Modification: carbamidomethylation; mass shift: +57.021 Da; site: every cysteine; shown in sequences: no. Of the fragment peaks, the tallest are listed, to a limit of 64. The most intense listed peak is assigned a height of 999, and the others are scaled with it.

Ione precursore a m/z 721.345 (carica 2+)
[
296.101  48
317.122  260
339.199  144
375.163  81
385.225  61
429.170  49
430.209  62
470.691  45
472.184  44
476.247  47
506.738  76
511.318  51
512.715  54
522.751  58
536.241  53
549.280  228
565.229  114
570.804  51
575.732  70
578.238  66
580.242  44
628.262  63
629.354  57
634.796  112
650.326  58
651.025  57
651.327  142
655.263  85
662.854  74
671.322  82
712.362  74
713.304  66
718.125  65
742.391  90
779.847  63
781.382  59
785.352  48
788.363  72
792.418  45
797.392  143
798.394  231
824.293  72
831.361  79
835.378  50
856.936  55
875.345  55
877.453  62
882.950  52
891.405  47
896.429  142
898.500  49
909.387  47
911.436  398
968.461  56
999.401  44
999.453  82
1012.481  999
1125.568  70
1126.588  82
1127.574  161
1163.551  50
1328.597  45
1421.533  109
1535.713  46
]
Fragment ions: {"549.280": "y4", "650.326": "y5", "797.392": "y6", "911.436": "y7", "1012.481": "y8", "506.738": "y8++", "1125.568": "y9", "317.122": "b3", "430.209": "b4", "634.796": "y10-NH3++", "375.163": "internal TSW", "476.247": "internal ITNF"}
Interpretation: GVCITNFTTSWR
Match confidence: near certain
PTMs: only the fixed ones | Elemental formula: C63H96N18O19S | Theoretical neutral mass: 1440.6820 Da | Source protein: EH domain-binding protein 1-like protein 1 (Ehbp1l1, Q99MS7) | Residues: 1230-1241 | Species: Mus musculus | Neutral mass: 1440.675 Da

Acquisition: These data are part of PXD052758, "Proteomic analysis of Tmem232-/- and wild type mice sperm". Source organism: Mus musculus. Sample conditions: material: sperm from caudal epididymis; time: 8 weeks old; multiplexed genotypes: Tmem232 knockout and wild type. The protein sample was treated with trypsin for digestion. Instrument: timsTOF Pro. Note that fragments of known charge are reported as if singly charged.